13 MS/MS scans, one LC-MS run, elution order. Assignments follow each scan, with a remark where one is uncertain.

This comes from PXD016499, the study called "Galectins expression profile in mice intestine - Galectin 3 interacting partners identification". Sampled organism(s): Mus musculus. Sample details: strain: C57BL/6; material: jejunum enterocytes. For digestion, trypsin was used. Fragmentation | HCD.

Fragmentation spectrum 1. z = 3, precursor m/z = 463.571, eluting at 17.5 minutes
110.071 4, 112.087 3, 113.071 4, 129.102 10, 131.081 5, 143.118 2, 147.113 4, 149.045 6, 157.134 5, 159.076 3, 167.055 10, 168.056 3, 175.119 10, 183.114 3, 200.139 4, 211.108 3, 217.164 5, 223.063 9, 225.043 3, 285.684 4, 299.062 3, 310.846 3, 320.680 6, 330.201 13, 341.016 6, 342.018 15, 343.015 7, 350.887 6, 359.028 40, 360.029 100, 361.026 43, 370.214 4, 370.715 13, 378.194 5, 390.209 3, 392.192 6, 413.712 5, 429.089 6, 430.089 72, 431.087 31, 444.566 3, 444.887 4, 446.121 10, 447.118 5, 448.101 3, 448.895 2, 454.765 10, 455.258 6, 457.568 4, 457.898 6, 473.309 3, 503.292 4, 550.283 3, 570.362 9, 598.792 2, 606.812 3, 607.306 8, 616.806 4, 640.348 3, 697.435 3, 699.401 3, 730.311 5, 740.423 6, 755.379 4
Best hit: GTNADRDNLTRR
How sure: very likely
Modified residues: none
Chemical formula: C53H93N23O21
Calculated monoisotopic mass: 1387.6916 Da
From protein: Caspase-6 (Casp6, O08738)
Residues: 49-60
Residues whose order the peaks leave open: N3-D7, N8-R11
What each peak is: {"y1": 175.119, "y5++": 330.201, "y11+++": 444.566, "b2": 159.076, "b7": 730.311, "y9-NH3++": 550.283, "y10-H2O++": 606.812, "y10-NH3++": 607.306, "b11-H2O++": 598.792, "a2": 131.081, "p-H2O+++": 457.568, "p-NH3+++": 457.898, "immonium R-NH3": 112.087}

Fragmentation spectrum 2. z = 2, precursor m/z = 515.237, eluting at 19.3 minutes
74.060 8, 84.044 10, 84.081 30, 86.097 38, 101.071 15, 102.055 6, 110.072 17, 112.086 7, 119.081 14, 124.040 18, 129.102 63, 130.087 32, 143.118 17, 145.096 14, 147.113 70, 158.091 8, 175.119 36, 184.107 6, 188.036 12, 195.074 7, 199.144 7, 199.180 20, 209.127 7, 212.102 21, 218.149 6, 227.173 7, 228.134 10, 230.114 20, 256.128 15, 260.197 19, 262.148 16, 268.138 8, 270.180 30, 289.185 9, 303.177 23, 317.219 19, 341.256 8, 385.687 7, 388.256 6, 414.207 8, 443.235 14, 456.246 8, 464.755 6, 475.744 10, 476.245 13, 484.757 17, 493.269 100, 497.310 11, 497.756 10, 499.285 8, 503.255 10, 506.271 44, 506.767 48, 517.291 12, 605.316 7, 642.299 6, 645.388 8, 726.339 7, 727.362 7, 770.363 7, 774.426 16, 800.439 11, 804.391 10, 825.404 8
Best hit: GM[Oxidation]GYSTQAAK
How sure: very likely
Modified residues: oxidation on M2
Chemical formula: C42H68N12O16S
Calculated monoisotopic mass: 1028.4597 Da
From protein: NEDD8 ultimate buster 1 (Nub1, P54729)
Residues: 440-449
Residues whose order the peaks leave open: G1-M2, G3-Y4, S5-Q7
What each peak is: {"y1": 147.113, "y2": 218.149, "y3": 289.185, "y6": 605.316, "y8": 825.404, "y1-H2O": 129.102, "y1-NH3": 130.087, "immonium T": 74.060, "immonium Q-NH3": 84.044, "immonium K-NH3": 84.081, "immonium Q": 101.071}

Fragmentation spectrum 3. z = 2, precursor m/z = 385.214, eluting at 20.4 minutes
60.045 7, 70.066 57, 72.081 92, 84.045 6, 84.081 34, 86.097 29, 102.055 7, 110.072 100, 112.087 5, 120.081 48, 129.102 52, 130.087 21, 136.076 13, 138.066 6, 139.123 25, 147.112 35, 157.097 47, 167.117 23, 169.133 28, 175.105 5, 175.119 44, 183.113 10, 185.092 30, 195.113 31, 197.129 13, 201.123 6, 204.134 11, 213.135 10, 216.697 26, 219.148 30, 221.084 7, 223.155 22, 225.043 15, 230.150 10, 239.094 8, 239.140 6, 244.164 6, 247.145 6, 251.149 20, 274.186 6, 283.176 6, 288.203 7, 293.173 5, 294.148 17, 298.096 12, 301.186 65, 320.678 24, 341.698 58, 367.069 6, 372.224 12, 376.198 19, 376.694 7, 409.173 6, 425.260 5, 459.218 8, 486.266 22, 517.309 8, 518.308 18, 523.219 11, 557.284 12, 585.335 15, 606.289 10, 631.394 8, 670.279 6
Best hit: SPVNAPGK
How sure: near certain
Modified residues: none
Chemical formula: C33H56N10O11
Calculated monoisotopic mass: 768.4130 Da
From protein: Molybdenum cofactor sulfurase (Mocos, Q14CH1)
Residues: 225-232
Residues whose order the peaks leave open: none
What each peak is: {"y1": 147.112, "y2": 204.134, "y3": 301.186, "y4": 372.224, "y5": 486.266, "y6": 585.335, "y6++": 293.173, "y7++": 341.698, "b2": 185.092, "y1-H2O": 129.102, "y1-NH3": 130.087, "y3-H2O": 283.176, "b7-NH3": 606.289, "a1": 60.045, "a2": 157.097, "immonium P": 70.066, "immonium V": 72.081, "immonium K-NH3": 84.081}

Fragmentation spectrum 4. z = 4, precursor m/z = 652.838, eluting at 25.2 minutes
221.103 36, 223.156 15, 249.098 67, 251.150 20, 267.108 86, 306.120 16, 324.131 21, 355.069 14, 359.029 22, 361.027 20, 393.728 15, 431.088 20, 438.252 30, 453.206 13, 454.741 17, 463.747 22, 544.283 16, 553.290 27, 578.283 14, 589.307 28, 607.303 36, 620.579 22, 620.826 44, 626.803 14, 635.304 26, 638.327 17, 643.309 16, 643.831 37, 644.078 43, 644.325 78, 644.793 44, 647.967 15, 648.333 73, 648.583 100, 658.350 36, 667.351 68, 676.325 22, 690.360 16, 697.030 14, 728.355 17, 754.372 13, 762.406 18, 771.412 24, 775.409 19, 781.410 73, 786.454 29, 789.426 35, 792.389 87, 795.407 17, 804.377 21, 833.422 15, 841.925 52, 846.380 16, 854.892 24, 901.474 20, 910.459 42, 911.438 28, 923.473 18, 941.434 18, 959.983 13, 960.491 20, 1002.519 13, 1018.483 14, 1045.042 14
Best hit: EHGPVGLVHVGAHTNTTDKPREEK
How sure: near certain
Modified residues: none
Chemical formula: C111H178N36O37
Calculated monoisotopic mass: 2607.3154 Da
From protein: Guanidino acid hydrolase, mitochondrial (Agmat, A2AS89)
Residues: 181-204
Residues whose order the peaks leave open: P4-V5, G6-L7, G11-A12, H13-T16, P20-K24
What each peak is: {"y5": 658.350, "y6": 786.454, "y6++": 393.728, "y7": 901.474, "y8": 1002.519, "y12++": 728.355, "y14++": 792.389, "y15++": 841.925, "y16++": 910.459, "y16+++": 607.303, "y17++": 959.983, "y19++": 1045.042, "y19+++": 697.030, "y21+++": 762.406, "y22+++": 781.410, "y23++++": 620.579, "b2": 267.108, "b3": 324.131, "b7": 690.360, "b8": 789.426, "b9++": 463.747, "y15-NH3++": 833.422, "b2-H2O": 249.098, "b3-H2O": 306.120, "b8-H2O": 771.412, "b9-H2O++": 454.741, "p-H2O++++": 648.333, "p-NH3++++": 648.583, "y23++++ iso1": 620.826, "y17++ iso1": 960.491}
Another precursor seems to contribute: GPQVQQPPPSNR, 2+, precursor 652.84. Ions: b6 638.327, y6 667.351, y7 795.407, y8 923.473

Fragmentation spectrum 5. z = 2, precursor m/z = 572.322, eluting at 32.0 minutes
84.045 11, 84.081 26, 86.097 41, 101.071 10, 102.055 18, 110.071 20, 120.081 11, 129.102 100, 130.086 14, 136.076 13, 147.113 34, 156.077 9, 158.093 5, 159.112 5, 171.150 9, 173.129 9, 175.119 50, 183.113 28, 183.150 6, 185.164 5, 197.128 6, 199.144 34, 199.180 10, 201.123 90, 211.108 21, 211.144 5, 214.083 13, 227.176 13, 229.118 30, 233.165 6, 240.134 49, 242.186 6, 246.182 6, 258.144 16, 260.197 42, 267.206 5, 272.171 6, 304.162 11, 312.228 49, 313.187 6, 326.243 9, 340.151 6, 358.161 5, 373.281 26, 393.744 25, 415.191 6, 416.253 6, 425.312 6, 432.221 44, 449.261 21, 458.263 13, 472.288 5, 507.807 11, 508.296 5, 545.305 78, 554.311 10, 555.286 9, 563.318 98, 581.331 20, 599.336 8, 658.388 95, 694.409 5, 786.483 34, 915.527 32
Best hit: EVEKLIQER
How sure: near certain
Modified residues: none
Chemical formula: C49H86N14O17
Calculated monoisotopic mass: 1142.6295 Da
From protein: Creatine kinase U-type, mitochondrial (Ckmt1, P30275)
Residues: 293-301
Residues whose order the peaks leave open: E1-V2
What each peak is: {"y1": 175.119, "y2": 304.162, "y3": 432.221, "y4": 545.305, "y5": 658.388, "y6": 786.483, "y6++": 393.744, "y7": 915.527, "y7++": 458.263, "b2": 229.118, "b3": 358.161, "b5": 599.336, "y1-NH3": 158.093, "y3-NH3": 415.191, "y7-H2O++": 449.261, "b2-H2O": 211.108, "b3-H2O": 340.151, "b5-H2O": 581.331, "b6-H2O": 694.409, "a1": 102.055, "a2": 201.123, "p-H2O++": 563.318, "int. LI-CO": 199.180, "int. LI": 227.176, "int. EK-H2O": 240.134, "int. KL": 242.186, "int. EK": 258.144, "immonium E-H2O": 84.045, "immonium K-NH3": 84.081, "immonium L/I": 86.097, "immonium Q": 101.071}

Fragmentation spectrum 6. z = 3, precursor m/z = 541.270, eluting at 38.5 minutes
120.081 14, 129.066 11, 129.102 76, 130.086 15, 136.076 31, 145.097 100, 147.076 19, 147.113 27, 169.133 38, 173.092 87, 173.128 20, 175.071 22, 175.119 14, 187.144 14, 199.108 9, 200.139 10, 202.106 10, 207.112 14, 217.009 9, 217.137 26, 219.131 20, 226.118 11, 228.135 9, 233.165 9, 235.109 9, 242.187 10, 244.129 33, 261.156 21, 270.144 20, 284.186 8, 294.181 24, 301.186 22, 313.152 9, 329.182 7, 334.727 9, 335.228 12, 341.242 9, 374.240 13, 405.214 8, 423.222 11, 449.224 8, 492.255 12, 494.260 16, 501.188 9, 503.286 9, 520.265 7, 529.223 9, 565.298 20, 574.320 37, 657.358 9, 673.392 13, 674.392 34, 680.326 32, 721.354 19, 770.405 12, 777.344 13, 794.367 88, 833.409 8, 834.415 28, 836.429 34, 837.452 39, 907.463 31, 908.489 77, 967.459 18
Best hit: KLPSQSEMM[Oxidation]AEINK
How sure: very likely
Modified residues: oxidation on M9
Chemical formula: C67H116N18O24S2
Calculated monoisotopic mass: 1620.7851 Da
From protein: Flavin-containing monooxygenase 5 (Fmo5, P97872)
Residues: 398-411
Residues whose order the peaks leave open: K1-L2, P3-E7
What each peak is: {"y1": 147.113, "y2": 261.156, "y3": 374.240, "y4": 503.286, "y5": 574.320, "y6": 721.354, "b2": 242.187, "b7": 770.405, "y1-H2O": 129.102, "y1-NH3": 130.086, "y2-NH3": 244.129, "y6-CH4SO": 657.358}
Another precursor seems to contribute: SSINDAAEFK, 2+, precursor 541.26. Ions: b2 175.071, y2 294.181, y3 423.222, y4 494.260, y5 565.298, y6 680.326, y7 794.367

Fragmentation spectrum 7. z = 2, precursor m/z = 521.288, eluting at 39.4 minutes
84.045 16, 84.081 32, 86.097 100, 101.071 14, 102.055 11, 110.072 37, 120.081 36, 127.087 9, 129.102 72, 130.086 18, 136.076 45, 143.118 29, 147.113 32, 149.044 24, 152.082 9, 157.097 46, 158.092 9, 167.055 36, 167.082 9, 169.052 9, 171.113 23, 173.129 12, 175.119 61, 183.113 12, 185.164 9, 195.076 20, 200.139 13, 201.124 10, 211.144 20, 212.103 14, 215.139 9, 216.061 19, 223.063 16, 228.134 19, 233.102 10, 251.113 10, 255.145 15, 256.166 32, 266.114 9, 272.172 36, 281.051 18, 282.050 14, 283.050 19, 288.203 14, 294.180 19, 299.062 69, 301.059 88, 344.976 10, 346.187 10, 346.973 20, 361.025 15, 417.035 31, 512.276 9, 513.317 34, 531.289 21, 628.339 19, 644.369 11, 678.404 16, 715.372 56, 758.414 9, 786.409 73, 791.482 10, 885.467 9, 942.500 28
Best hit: VGVASDQLPR
How sure: near certain
Modified residues: none
Chemical formula: C44H76N14O15
Calculated monoisotopic mass: 1040.5615 Da
From protein: B box and SPRY domain-containing protein (Bspry, Q80YW5)
Residues: 348-357
Residues whose order the peaks leave open: Q7-L8
What each peak is: {"y1": 175.119, "y2": 272.172, "y4": 513.317, "y5": 628.339, "y6": 715.372, "y7": 786.409, "y9": 942.500, "b2": 157.097, "b3": 256.166, "y1-NH3": 158.092, "y2-NH3": 255.145, "a2": 129.102, "int. GVA": 228.134, "immonium Q-NH3": 84.045, "immonium L/I": 86.097, "immonium Q": 101.071}

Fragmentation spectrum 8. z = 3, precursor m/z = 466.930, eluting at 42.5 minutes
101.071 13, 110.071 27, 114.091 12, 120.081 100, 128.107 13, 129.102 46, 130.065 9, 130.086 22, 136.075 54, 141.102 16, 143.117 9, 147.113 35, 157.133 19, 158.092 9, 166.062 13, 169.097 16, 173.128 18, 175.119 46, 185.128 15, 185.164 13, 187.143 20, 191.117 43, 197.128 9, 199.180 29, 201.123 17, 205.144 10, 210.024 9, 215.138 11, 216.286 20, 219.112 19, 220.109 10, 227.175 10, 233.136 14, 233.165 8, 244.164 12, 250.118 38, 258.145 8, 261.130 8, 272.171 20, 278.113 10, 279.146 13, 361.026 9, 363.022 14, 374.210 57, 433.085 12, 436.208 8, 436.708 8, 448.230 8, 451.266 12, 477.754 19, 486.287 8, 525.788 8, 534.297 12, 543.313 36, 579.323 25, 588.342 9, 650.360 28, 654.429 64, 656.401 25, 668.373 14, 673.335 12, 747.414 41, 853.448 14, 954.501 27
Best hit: AFIITGQTYTRK
How sure: near certain
Modified residues: none
Chemical formula: C64H103N17O18
Calculated monoisotopic mass: 1397.7667 Da
From protein: Adenylosuccinate lyase (Adsl, P54822)
Residues: 235-246
Residues whose order the peaks leave open: A1-F2, G6-Q7, T8-R11
What each peak is: {"y1": 147.113, "y5": 668.373, "y7": 853.448, "y8": 954.501, "y8++": 477.754, "y9++": 534.297, "b2": 219.112, "y1-H2O": 129.102, "y1-NH3": 130.086, "y5-H2O": 650.360, "y9-NH3++": 525.788, "a2": 191.117, "immonium Q": 101.071, "immonium F": 120.081, "immonium Y": 136.075}

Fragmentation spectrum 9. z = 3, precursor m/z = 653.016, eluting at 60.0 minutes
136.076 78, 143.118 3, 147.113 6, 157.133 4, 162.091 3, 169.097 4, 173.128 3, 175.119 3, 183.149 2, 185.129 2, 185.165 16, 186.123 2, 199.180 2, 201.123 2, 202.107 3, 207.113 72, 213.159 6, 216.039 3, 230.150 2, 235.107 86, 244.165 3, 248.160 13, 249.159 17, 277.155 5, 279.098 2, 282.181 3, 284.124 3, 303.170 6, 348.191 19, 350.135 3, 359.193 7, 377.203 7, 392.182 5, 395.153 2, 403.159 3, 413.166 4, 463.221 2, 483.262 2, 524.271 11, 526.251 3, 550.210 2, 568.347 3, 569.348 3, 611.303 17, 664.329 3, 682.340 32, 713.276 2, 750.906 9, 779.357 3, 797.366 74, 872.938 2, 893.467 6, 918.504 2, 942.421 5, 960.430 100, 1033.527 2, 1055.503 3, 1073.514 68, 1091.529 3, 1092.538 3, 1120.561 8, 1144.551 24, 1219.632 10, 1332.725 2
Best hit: VLEDPAIVSDENFGPVKK
How sure: very likely
Modified residues: none
Chemical formula: C88H141N21O29
Calculated monoisotopic mass: 1956.0204 Da
From protein: NAD kinase (Nadk, P58058)
Residues: 143-160
Residues whose order the peaks leave open: V1-L2, E3-D4, P5-A6, E11-K17
What each peak is: {"y1": 147.113, "y8": 918.504, "y9": 1033.527, "y10": 1120.561, "y11": 1219.632, "y12": 1332.725, "y14++": 750.906, "y16++": 872.938, "b2": 213.159, "a2": 185.165}

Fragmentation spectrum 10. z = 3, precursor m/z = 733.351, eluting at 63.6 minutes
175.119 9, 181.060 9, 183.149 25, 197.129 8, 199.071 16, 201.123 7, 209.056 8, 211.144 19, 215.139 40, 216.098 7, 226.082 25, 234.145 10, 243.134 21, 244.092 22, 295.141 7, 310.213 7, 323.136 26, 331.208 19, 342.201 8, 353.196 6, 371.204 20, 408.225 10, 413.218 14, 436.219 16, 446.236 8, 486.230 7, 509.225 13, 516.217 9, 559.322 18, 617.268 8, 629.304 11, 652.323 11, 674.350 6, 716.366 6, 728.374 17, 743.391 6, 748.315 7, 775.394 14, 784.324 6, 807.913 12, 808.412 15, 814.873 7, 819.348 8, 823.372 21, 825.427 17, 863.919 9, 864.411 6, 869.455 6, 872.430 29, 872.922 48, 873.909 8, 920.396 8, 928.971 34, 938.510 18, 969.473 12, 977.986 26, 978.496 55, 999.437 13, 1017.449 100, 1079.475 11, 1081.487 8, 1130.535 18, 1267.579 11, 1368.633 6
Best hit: ENPLVNYTHLPTAMMDHSK
How sure: near certain
Modified residues: none
Chemical formula: C95H148N26O30S2
Calculated monoisotopic mass: 2197.0296 Da
From protein: Sulfotransferase 1B1 (Sult1b1, Q9QWG7)
Residues: 235-253
Residues whose order the peaks leave open: E1-N2, P3-L4, N6-Y7, S18-K19
What each peak is: {"y2": 234.145, "y3": 371.204, "y4": 486.230, "y5": 617.268, "y6": 748.315, "y7": 819.348, "y8": 920.396, "y9": 1017.449, "y9++": 509.225, "y10": 1130.535, "y11": 1267.579, "y12": 1368.633, "y14++": 823.372, "y15++": 872.922, "y17++": 977.986, "y17+++": 652.323, "b2": 244.092, "y3-H2O": 353.196, "y9-H2O": 999.437, "y14-NH3++": 814.873, "y15-H2O++": 863.919, "y15-NH3++": 864.411, "y17-NH3++": 969.473, "b2-H2O": 226.082, "b3-H2O": 323.136, "b4-H2O": 436.219, "a2": 216.098, "int. PL-CO": 183.149, "int. PL": 211.144, "int. PLV": 310.213, "int. NYTH": 516.217, "y17++ iso1": 978.496}

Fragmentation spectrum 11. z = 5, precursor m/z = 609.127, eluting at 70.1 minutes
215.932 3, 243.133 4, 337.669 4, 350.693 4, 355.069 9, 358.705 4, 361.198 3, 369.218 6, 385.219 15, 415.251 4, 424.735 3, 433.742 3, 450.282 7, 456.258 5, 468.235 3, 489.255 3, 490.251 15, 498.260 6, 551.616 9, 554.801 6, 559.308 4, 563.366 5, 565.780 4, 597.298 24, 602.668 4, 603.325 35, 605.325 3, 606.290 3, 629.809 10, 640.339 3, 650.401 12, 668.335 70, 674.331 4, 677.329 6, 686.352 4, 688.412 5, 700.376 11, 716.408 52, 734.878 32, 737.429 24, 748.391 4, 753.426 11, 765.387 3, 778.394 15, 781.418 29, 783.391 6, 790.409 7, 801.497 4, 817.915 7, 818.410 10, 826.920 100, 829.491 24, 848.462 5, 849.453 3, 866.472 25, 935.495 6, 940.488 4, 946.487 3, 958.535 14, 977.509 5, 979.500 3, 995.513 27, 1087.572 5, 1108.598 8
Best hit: GYKHPVLLLHPLGGWTKDDDVPLEWR
How sure: toss-up
What each peak is: {"y2": 361.198, "y4": 603.325, "y5": 700.376, "y5++": 350.693, "y17+++": 674.331, "b20+++": 748.391, "b21+++": 781.418, "b4-H2O": 468.235}
Another precursor seems to contribute: RGELFLLEESSIFRK, 3+, precursor 608.67. Ions: y3 450.282, b4 456.258, y4 563.366, y5 650.401, b6 716.408, y6 737.429, b7 829.491, y7 866.472, b8 958.535, y8 995.513, b9 1087.572, y9 1108.598

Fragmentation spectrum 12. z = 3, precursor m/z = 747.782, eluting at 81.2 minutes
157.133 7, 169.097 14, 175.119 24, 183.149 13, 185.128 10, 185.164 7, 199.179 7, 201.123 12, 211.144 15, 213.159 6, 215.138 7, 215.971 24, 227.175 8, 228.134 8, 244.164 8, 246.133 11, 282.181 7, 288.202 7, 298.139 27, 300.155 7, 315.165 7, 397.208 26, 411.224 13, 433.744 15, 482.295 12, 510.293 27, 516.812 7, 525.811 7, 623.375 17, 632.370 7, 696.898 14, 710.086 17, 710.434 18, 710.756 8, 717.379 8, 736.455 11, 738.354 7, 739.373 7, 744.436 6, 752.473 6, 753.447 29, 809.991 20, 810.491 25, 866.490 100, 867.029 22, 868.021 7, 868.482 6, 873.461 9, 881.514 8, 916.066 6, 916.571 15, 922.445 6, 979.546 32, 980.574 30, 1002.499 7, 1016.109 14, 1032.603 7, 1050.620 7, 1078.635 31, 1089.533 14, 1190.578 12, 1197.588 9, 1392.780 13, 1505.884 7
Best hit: IPAEVLILNSIVLPHKELSR
How sure: near certain
Modified residues: none
Chemical formula: C103H177N27O28
Calculated monoisotopic mass: 2240.3256 Da
From protein: Mannose-1-phosphate guanylyltransferase regulatory subunit alpha (Gmppa, Q922H4)
Residues: 393-412
Residues whose order the peaks leave open: N9-S10, V12-L13, P14-H15, K16-S19
What each peak is: {"y1": 175.119, "y5": 632.370, "y7": 866.490, "y7++": 433.744, "y9": 1078.635, "y12": 1392.780, "y12++": 696.898, "y13": 1505.884, "y13++": 753.447, "y14++": 809.991, "y16++": 916.066, "y17++": 980.574, "y18++": 1016.109, "y19+++": 710.086, "b2": 211.144, "b3": 282.181, "b4": 411.224, "b5": 510.293, "b6": 623.375, "b7": 736.455, "b10": 1050.620, "y13-H2O++": 744.436, "b10-H2O": 1032.603, "a2": 183.149, "a5": 482.295, "int. PA": 169.097, "int. VL-CO": 185.164, "int. LI-CO": 199.179, "int. SI": 201.123, "int. VL": 213.159, "int. LI": 227.175, "int. LN": 228.134, "int. PAE": 298.139, "int. AEV": 300.155, "int. LNS": 315.165, "int. PAEV": 397.208, "y14++ iso1": 810.491}

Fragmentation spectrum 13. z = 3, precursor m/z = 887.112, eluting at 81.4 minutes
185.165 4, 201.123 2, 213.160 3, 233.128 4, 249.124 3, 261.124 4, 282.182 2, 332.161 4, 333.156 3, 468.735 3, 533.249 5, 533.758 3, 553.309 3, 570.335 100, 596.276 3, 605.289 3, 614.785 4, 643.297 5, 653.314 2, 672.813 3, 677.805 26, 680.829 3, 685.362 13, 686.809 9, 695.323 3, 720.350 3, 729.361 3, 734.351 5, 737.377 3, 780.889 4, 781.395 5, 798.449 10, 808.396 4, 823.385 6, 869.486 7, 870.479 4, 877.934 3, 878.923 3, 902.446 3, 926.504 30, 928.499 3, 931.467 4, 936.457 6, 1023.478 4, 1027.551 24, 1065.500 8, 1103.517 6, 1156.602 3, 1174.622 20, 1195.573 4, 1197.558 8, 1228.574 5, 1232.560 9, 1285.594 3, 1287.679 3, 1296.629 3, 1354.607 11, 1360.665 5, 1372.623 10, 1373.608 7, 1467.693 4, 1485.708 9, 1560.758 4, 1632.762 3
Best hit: YPAPEHLQEYGSIFTGALDPGLQR
How sure: near certain
Modified residues: none
Chemical formula: C121H179N31O37
Calculated monoisotopic mass: 2658.3078 Da
From protein: WASH complex subunit 1 (Washc1, Q8VDD8)
Residues: 94-117
Residues whose order the peaks leave open: Y1-P2, P4-H6, P20-R24
What each peak is: {"y5": 570.335, "y6": 685.362, "y7": 798.449, "y8": 869.486, "y9": 926.504, "y10": 1027.551, "y11": 1174.622, "b2": 261.124, "b3": 332.161, "b6": 695.323, "b7": 808.396, "b8": 936.457, "b8++": 468.735, "b9": 1065.500, "b9++": 533.249, "b10": 1228.574, "b10++": 614.785, "b11": 1285.594, "b11++": 643.297, "b12": 1372.623, "b12++": 686.809, "b13": 1485.708, "b14": 1632.762, "y5-NH3": 553.309, "y11-H2O": 1156.602, "b12-H2O": 1354.607, "b12-H2O++": 677.805, "b13-H2O": 1467.693, "b13-H2O++": 734.351, "a2": 233.128, "int. SI": 201.123, "int. FT": 249.124}